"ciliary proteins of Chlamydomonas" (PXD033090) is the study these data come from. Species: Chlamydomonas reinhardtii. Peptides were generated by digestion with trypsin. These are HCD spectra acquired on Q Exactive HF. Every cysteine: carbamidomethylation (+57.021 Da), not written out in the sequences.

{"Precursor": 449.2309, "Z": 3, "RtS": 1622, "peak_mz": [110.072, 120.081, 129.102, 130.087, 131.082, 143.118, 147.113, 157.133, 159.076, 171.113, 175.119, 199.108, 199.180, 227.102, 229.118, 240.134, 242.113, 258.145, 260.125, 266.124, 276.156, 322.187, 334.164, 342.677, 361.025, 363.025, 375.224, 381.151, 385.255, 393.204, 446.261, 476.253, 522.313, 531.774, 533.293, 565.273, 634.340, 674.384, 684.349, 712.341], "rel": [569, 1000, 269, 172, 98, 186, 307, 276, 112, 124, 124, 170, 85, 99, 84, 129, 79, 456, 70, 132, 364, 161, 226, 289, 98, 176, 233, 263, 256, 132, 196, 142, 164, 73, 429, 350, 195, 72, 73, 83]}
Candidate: AIHQDFTSAVEK (high)
Cleavages seen: 8 of 11; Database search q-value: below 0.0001; Order not fixed by the main ion series: A1-H3, Q4-D5
Peak labels:
120.08 Imm-F
110.07 Imm-H
258.15 y2-H2O
533.29 y5
276.16 y2
565.27 b5
147.11 y1
157.13 a2
129.10 y1-H2O
381.15 int HQD
375.22 y3
446.26 y4
634.34 y6
143.12 int AV-CO
130.09 y1-NH3
322.19 b3
266.12 int HQ
171.11 int AV
159.08 int SA
131.08 int SA-CO
229.12 int VE
712.34 b6
242.11 int TSA-H2O
684.35 a6
260.13 int TSA